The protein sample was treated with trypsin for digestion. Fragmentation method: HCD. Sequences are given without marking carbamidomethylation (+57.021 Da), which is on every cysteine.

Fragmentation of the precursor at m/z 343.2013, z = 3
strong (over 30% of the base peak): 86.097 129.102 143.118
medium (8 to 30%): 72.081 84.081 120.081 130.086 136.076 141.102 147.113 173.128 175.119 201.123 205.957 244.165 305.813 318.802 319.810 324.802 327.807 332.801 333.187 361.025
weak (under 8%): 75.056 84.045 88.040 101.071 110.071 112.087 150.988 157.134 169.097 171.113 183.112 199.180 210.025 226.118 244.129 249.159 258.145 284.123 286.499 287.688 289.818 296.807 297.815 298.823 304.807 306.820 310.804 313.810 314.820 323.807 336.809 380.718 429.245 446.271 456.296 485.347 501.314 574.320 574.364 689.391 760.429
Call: GIPADKISAR
Estimated probability: 99%
PTMs: none
Molecular formula: C44H78N14O14
Precursor error: -0.1 ppm
Stretches of unproven order: G1-I2, S8-A9
Identified fragments:
- imm. K-NH3, 84.08
- imm. L/I, 86.10
- imm. D, 88.04
- imm. R-NH3, 112.09
- a2, 143.12
- b2, 171.11
- y1, 175.12
- internal PAD, 284.12
- y8^3, 286.50
- y5^2, 287.69
- y3, 333.19
- y7^2, 380.72
- y8^2, 429.25
- y4, 446.27
- y5, 574.36
- y6, 689.39
- y7, 760.43